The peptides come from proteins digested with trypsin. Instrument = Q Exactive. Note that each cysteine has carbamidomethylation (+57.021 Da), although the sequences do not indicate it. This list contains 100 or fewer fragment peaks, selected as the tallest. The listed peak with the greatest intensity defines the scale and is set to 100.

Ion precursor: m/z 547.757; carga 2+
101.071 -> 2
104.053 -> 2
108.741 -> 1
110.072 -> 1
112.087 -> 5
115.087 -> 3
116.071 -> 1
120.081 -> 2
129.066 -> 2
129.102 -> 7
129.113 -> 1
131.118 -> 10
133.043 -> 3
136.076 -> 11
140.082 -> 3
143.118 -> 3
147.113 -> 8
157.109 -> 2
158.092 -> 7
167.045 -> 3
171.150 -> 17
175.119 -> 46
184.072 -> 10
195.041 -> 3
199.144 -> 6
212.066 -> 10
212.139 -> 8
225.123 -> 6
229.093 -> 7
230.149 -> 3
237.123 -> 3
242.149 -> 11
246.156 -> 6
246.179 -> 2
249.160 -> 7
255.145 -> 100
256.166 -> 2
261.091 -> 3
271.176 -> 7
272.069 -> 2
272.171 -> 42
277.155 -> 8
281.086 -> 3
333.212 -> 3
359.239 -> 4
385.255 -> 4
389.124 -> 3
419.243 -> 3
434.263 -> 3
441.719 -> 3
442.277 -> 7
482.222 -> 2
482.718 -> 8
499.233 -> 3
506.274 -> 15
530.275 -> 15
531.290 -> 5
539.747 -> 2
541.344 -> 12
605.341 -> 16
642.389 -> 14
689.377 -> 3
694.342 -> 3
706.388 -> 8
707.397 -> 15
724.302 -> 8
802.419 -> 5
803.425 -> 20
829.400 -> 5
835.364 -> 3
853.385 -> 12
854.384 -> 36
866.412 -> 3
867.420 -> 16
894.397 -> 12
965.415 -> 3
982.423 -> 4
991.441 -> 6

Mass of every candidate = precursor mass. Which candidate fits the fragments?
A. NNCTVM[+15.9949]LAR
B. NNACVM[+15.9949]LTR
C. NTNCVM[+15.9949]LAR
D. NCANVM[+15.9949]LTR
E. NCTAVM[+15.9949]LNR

(A)

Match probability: 0.99
Marked peaks:
104.053: imm M
112.087: imm R-NH3
129.113: imm R
133.043: imm C(cam)
157.109: y1-H2O
158.092: y1-NH3
175.119: y1
212.066: b2-NH3
229.093: b2
246.156: y2
359.239: y3
389.124: b3
442.277: y4-CH4SO
482.222: y8-NH3²⁺
506.274: y4
541.344: y5-CH4SO
605.341: y5
642.389: y6-CH4SO
706.388: y6
802.419: y7-CH4SO
866.412: y7